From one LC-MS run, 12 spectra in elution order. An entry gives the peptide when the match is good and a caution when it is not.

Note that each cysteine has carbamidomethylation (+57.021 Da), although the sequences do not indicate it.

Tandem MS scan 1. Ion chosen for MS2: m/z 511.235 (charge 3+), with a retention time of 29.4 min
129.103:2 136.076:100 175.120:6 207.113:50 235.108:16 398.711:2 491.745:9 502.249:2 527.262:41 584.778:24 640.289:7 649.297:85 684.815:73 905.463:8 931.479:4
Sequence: YAEDAGEREHAQR (near certain)
Fragment assignments: 136.076 -> immonium Y | 649.297 -> y11^2 | 684.815 -> y12^2 | 207.113 -> a2 | 527.262 -> y9^2 | 584.778 -> y10^2 | 235.108 -> b2 | 491.745 -> y8^2 | 640.289 -> y11-18^2 | 175.120 -> y1 | 398.711 -> y6^2

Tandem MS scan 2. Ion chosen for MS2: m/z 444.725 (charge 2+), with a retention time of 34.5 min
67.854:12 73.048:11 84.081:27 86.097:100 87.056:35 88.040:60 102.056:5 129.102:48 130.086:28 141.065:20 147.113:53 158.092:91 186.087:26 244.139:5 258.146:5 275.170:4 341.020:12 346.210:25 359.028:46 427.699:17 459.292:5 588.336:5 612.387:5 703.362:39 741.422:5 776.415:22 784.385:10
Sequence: NADELAQK (near certain)
Fragment assignments: 86.097 -> immonium L/I | 158.092 -> a2 | 88.040 -> immonium D | 147.113 -> y1 | 129.102 -> y1-18 | 703.362 -> y6 | 87.056 -> a1 | 130.086 -> y1-17 | 84.081 -> immonium K-17 | 186.087 -> b2 | 346.210 -> y3 | 459.292 -> y4 | 588.336 -> y5 | 258.146 -> y2-17 | 102.056 -> immonium E | 275.170 -> y2

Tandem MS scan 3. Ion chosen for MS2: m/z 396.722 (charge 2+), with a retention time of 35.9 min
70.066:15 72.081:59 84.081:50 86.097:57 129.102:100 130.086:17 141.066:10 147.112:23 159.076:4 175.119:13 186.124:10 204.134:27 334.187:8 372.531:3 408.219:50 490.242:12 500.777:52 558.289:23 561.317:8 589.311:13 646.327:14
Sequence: ARDFVGK (very likely)
Fragment assignments: 129.102 -> y1-18 | 72.081 -> immonium V | 84.081 -> immonium K-17 | 204.134 -> y2 | 147.112 -> y1 | 130.086 -> y1-17 | 646.327 -> b6 | 589.311 -> b5 | 490.242 -> b4 | 186.124 -> y2-18 | 561.317 -> a5

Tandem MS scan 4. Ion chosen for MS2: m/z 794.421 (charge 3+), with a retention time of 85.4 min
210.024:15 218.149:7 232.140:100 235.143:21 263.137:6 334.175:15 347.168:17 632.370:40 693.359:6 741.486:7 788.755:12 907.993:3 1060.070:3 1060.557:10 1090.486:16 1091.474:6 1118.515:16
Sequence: VYAAYHEAVNHKEQPTVILAK (very likely)
Fragment assignments: 632.370 -> y11^2 | 235.143 -> a2 | 1118.515 -> b10 | 334.175 -> b3 | 788.755 -> p-17^3 | 741.486 -> y7 | 218.149 -> y2 | 263.137 -> b2 | 1060.070 -> y19^2

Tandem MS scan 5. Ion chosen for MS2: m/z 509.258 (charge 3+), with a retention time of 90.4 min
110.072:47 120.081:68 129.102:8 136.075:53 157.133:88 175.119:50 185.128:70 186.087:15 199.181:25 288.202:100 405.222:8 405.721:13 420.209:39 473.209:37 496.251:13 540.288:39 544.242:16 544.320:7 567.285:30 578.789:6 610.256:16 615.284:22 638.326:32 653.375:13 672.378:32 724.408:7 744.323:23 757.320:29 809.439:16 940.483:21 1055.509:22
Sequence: LAANTDSEALHDLR (near certain)
Fragment assignments: 288.202 -> y2 | 157.133 -> a2 | 185.128 -> b2 | 175.119 -> y1 | 110.072 -> immonium H | 540.288 -> y4 | 1055.509 -> y9 | 940.483 -> y8 | 186.087 -> internal AN | 653.375 -> y5 | 724.408 -> y6
Another precursor seems to contribute: HEQSAGFMAATYGR/3 at m/z 509.23, with 496.251 -> y4 | 567.285 -> y5 | 610.256 -> b6 | 638.326 -> y6 | 757.320 -> b7

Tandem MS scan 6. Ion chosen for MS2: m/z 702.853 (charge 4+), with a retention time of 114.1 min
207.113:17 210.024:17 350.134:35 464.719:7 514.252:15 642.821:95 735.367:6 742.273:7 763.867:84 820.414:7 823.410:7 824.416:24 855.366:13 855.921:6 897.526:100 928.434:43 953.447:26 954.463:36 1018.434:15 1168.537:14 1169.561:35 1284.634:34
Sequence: LNDGKDVADVAALGGQPATAHCAITASGK (very likely)
Fragment assignments: 642.821 -> y13^2 | 763.867 -> y16^2 | 928.434 -> b9 | 1169.561 -> b12 | 1284.634 -> y13 | 514.252 -> b10^2 | 820.414 -> y17^2 | 464.719 -> b9^2 | 735.367 -> y15^2 | 855.921 -> y18^2

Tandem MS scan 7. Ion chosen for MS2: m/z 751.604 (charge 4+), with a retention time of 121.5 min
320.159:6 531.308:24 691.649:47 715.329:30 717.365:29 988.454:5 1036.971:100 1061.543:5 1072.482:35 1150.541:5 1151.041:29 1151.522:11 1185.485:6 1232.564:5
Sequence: ANQNLYGVAPYQETKGEEYMGEPMRK (toss-up)
Fragment assignments: 1036.971 -> y17^2 | 691.649 -> y17^3 | 1072.482 -> y18^2 | 715.329 -> y18^3 | 717.365 -> y6 | 531.308 -> y4 | 320.159 -> internal YGV | 1150.541 -> y20^2 | 988.454 -> y16^2

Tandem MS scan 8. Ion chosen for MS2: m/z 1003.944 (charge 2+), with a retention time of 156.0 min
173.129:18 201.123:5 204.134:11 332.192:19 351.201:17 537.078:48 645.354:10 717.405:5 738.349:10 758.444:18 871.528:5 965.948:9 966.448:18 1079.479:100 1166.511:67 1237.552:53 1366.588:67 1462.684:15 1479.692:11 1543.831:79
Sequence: GYYGSIEASPEDNCLFGK (very likely)
Fragment assignments: 1079.479 -> y9 | 1366.588 -> y12 | 1166.511 -> y10 | 1237.552 -> y11 | 173.129 -> internal SI-28 | 351.201 -> y3 | 204.134 -> y2 | 201.123 -> internal SI

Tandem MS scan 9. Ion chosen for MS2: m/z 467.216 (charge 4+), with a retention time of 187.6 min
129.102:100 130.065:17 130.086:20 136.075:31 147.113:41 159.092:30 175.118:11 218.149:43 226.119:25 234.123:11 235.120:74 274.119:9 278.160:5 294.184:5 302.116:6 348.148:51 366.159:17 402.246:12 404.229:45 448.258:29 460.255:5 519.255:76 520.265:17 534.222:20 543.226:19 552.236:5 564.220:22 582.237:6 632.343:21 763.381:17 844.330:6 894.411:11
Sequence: HPMTDFDKMMLDWAK (near certain)
Fragment assignments: 129.102 -> y1-18 | 519.255 -> y4 | 235.120 -> b2 | 348.148 -> b3-18 | 404.229 -> y3 | 218.149 -> y2 | 147.113 -> y1 | 159.092 -> immonium W | 564.220 -> b5-18 | 632.343 -> y5 | 130.086 -> y1-17 | 543.226 -> b9-18^2 | 366.159 -> b3 | 763.381 -> y6 | 894.411 -> y7 | 274.119 -> internal DW-28 | 302.116 -> internal DW | 582.237 -> b5 | 844.330 -> b7 | 552.236 -> b9^2

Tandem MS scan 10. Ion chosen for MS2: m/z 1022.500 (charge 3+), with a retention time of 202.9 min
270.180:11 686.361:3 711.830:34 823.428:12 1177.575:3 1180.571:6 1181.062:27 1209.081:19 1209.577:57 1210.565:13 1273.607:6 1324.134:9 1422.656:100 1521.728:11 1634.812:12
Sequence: GSEQFVEAGGQELVLVPCLNDHPEWVR (toss-up)
Fragment assignments: 1422.656 -> y11 | 1209.577 -> y21^2 | 711.830 -> y11^2 | 1634.812 -> y13 | 823.428 -> y6 | 1521.728 -> y12 | 1324.134 -> y23-17^2 | 686.361 -> y5

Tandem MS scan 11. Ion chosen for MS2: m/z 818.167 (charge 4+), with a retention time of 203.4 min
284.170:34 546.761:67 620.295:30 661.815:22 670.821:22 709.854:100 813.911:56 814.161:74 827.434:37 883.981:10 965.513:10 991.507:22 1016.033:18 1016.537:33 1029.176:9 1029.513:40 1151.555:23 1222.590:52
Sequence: AINHERDQQFTYLGLQTLYDRYFIHK (very likely)
Fragment assignments: 814.161 -> p-17^4 isotope | 546.761 -> b9^2 | 813.911 -> p-17^4 | 827.434 -> y13^2 | 284.170 -> y2 | 1016.537 -> y16^2 isotope | 620.295 -> b10^2 | 670.821 -> b11^2 | 661.815 -> b11-18^2 | 1016.033 -> y16^2 | 883.981 -> y14^2 | 965.513 -> y15^2 | 1029.176 -> y24^3

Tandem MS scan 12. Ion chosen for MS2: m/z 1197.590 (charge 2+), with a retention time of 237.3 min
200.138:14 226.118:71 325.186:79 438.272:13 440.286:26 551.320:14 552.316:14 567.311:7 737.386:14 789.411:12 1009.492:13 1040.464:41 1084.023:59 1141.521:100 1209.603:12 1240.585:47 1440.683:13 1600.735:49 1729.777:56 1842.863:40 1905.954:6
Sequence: NLPQVLECSLVTGMDADYQLK (near certain)
Fragment assignments: 1141.521 -> y10 | 325.186 -> b3 | 226.118 -> internal PQ | 1084.023 -> y19^2 | 1729.777 -> y15 | 1600.735 -> y14 | 1240.585 -> y11 | 1040.464 -> y9 | 1842.863 -> y16 | 551.320 -> y4 | 552.316 -> b5 | 737.386 -> y6 | 200.138 -> a2 | 438.272 -> internal LPQV | 567.311 -> internal PQVLE

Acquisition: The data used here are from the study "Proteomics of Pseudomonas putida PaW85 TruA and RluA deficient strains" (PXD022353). Derived from Pseudomonas putida KT2440. The sample: strain: PaW85 (KT2440 isogenic); material: whole cells; genotype: wild type; medium: M9 glucose + casamino acids; time: mid-log phase. The enzyme used for digestion was trypsin. What were the spectra measured on? LTQ Orbitrap XL.